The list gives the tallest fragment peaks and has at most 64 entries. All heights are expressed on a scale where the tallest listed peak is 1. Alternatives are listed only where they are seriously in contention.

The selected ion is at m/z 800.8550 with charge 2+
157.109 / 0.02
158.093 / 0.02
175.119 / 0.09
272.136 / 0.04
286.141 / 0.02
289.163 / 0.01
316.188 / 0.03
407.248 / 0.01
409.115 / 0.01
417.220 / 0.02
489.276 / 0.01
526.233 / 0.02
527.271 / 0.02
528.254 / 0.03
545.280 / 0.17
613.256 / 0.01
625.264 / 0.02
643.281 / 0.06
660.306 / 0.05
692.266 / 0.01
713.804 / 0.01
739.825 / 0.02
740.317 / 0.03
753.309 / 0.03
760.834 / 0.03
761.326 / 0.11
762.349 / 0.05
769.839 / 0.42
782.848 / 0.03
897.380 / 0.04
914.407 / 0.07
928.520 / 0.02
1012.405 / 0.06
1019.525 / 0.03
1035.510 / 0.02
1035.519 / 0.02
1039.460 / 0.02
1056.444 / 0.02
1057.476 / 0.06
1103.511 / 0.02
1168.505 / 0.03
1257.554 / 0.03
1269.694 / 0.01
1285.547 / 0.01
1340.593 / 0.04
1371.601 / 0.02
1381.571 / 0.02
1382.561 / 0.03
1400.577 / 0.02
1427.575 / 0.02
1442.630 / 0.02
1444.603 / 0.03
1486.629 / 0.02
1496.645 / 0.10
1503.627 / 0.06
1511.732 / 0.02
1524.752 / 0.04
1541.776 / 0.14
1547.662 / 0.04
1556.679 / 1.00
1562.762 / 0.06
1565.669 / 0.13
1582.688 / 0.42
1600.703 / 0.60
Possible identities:
1) NAGTAEFLVDQQNR plus a calcium ion in place of two protons (+37.947 Da), site not determined 0.40
Ion assignments:
157.109 / 0.02 = y1-H2O
158.093 / 0.02 = a2
175.119 / 0.09 = y1
272.136 / 0.04 = y2-NH3
286.141 / 0.02 = n/a
289.163 / 0.01 = y2
316.188 / 0.03 = n/a
407.248 / 0.01 = n/a
409.115 / 0.01 = n/a
417.220 / 0.02 = y3
489.276 / 0.01 = n/a
526.233 / 0.02 = n/a
527.271 / 0.02 = y4-H2O
528.254 / 0.03 = y4-NH3
545.280 / 0.17 = y4
613.256 / 0.01 = n/a
625.264 / 0.02 = n/a
643.281 / 0.06 = y5-NH3
660.306 / 0.05 = y5
692.266 / 0.01 = n/a
713.804 / 0.01 = n/a
739.825 / 0.02 = n/a
740.317 / 0.03 = n/a
753.309 / 0.03 = n/a
760.834 / 0.03 = n/a
761.326 / 0.11 = n/a
762.349 / 0.05 = n/a
769.839 / 0.42 = n/a
782.848 / 0.03 = n/a
897.380 / 0.04 = n/a
914.407 / 0.07 = n/a
928.520 / 0.02 = n/a
1012.405 / 0.06 = n/a
1019.525 / 0.03 = y8
1035.510 / 0.02 = n/a
1035.519 / 0.02 = n/a
1039.460 / 0.02 = n/a
1056.444 / 0.02 = b10
1057.476 / 0.06 = n/a
1103.511 / 0.02 = n/a
1168.505 / 0.03 = y9-H2O
1257.554 / 0.03 = y10
1269.694 / 0.01 = n/a
1285.547 / 0.01 = n/a
1340.593 / 0.04 = y11-H2O
1371.601 / 0.02 = n/a
1381.571 / 0.02 = n/a
1382.561 / 0.03 = n/a
1400.577 / 0.02 = n/a
1427.575 / 0.02 = n/a
1442.630 / 0.02 = n/a
1444.603 / 0.03 = n/a
1486.629 / 0.02 = n/a
1496.645 / 0.10 = n/a
1503.627 / 0.06 = n/a
1511.732 / 0.02 = n/a
1524.752 / 0.04 = n/a
1541.776 / 0.14 = n/a
1547.662 / 0.04 = n/a
1556.679 / 1.00 = n/a
1562.762 / 0.06 = n/a
1565.669 / 0.13 = n/a
1582.688 / 0.42 = n/a
1600.703 / 0.60 = prec

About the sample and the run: Species: Sordaria macrospora. The sample: material: mycelium; medium: Sordaria Westergaard's medium with 50 nM biotin and 40 mg/L arginine; time: 4 days growth; treatment: biotin boost 10 µM, 30 min; extract: biotin affinity purification (Strep-Tactin). Cleavage enzyme: trypsin. Instrument of acquisition: Q Exactive HF. These are deconvoluted peaks, so an ion of higher charge, the precursor included, can appear at its 1+ m/z.